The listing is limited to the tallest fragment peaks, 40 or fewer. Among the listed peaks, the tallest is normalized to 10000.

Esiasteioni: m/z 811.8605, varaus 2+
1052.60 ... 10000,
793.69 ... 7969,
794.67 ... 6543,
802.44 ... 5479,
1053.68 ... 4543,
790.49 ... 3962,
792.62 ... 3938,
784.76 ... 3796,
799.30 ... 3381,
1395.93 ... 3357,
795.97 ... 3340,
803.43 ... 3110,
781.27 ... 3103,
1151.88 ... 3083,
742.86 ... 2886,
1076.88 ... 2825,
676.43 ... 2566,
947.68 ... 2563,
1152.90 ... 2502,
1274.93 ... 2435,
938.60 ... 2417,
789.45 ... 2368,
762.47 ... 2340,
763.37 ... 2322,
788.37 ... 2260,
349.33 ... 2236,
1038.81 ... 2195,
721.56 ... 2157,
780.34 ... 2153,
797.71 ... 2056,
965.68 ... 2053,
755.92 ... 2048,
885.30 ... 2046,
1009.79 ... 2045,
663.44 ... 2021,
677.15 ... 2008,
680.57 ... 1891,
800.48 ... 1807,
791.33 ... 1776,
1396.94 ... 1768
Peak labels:
349.33: y3
680.57: y5
938.60: y7
1052.60: y8
1151.88: y9
1395.93: y11
1274.93: b10
663.44: y5-NH3
797.71: b7-NH3
802.44: precursor-H2O²⁺
1053.68: y8 iso1
1152.90: y9 iso1
1396.94: y11 iso1
Suggested sequence: LNEDVNEEW(diox)ISDK [probable, 85%]
PTMs: dioxidation on W9
Monoisotopic mass: 1621.7108 Da
Neutral mass: 1621.706 Da

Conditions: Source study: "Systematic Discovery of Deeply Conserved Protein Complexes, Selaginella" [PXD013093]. In terms of species, the sample is from Selaginella moellendorffii. Experimental condition: run type: fraction series; material: green tissue; extract: native protein extract, size exclusion chromatography; fraction: SEC fraction 03. The digest was prepared with trypsin. Measurements were performed with Orbitrap Fusion Lumos as the instrument. Expect fragment mass errors of up to 0.5 m/z.